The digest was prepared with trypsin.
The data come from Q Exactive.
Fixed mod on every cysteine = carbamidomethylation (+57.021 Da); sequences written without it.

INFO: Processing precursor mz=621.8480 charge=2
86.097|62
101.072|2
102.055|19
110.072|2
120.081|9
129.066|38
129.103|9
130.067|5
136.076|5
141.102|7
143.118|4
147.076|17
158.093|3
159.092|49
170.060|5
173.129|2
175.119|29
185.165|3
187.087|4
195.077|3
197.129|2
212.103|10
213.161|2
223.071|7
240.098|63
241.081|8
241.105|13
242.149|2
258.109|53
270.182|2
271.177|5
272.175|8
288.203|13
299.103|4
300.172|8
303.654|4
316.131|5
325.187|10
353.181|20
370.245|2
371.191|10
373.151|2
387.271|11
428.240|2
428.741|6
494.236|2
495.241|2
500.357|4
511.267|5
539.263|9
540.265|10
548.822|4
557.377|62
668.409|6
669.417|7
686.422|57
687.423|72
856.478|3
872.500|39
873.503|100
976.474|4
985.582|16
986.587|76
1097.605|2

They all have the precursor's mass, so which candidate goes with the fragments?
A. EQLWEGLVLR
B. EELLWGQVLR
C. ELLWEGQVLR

It's A: EQLWEGLVLR.

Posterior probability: 0.99
Interpreted peaks: 86.097 imm L/I; 101.072 imm Q; 102.055 a1; 158.093 y1-NH3; 159.092 imm W; 175.119 y1; 185.165 internal LV-CO; 213.161 internal LV; 240.098 b2-H2O; 241.081 b2-NH3; 242.149 internal QL; 258.109 b2; 270.182 internal GLV; 271.177 y2-NH3; 272.175 internal LW-CO; 288.203 y2; 300.172 internal LW; 316.131 internal WE; 353.181 b3-H2O; 370.245 y3-NH3; 371.191 b3; 373.151 internal WEG; 387.271 y3; 428.240 y7-NH3²⁺; 500.357 y4; 539.263 b4-H2O; 557.377 y5; 668.409 y6-H2O; 686.422 y6; 872.500 y7; 985.582 y8